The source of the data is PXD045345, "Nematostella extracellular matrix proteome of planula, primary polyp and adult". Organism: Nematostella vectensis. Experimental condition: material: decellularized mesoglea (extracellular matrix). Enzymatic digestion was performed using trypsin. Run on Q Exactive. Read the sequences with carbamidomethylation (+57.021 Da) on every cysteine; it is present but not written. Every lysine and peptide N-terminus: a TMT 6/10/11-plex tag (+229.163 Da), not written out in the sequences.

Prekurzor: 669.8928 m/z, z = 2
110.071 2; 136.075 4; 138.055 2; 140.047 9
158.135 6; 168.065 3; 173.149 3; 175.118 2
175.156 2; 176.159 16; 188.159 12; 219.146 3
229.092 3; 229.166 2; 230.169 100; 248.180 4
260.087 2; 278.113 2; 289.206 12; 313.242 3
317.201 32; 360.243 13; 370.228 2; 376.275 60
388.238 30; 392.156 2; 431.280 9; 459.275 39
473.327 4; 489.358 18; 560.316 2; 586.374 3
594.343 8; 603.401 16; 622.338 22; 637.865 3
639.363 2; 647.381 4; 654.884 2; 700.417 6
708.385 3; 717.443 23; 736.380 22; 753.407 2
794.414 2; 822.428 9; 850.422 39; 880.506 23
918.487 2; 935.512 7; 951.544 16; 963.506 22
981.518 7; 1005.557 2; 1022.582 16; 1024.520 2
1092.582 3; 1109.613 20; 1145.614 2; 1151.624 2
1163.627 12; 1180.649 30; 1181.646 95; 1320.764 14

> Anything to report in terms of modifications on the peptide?
No, none.

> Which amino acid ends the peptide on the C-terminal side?
K (lysine).

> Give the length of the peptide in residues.
Peptide length = 8 residues.

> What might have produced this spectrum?
SAAYNNIK, probability 99%

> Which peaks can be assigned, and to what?
136.075 Y immonium, 229.092 int(NN), 230.169 intact tag, 278.113 int(YN), 289.206 a(1), 317.201 b(1), 360.243 a(2), 370.228 b(2)-H2O, 376.275 y(1), 388.238 b(2), 392.156 int(YNN), 431.280 a(3), 459.275 b(3), 489.358 y(2), 586.374 y(3)-NH3, 594.343 a(4), 603.401 y(3), 622.338 b(4), 700.417 y(4)-NH3, 708.385 a(5), 717.443 y(4), 736.380 b(5), 822.428 a(6), 850.422 b(6), 880.506 y(5), 935.512 a(7), 951.544 y(6), 963.506 b(7), 1005.557 y(7)-NH3, 1022.582 y(7)

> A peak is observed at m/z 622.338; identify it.
The peak at m/z 622.338 belongs to b(4), i.e. the first 4 residues (SAAY), charge 1+.

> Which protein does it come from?
V-type proton ATPase subunit C (NEMVEDRAFT_v1g160000, A7RL79), residues 137 to 144.

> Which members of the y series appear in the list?
y1, y2, y3, y4, y5, y6 and y7.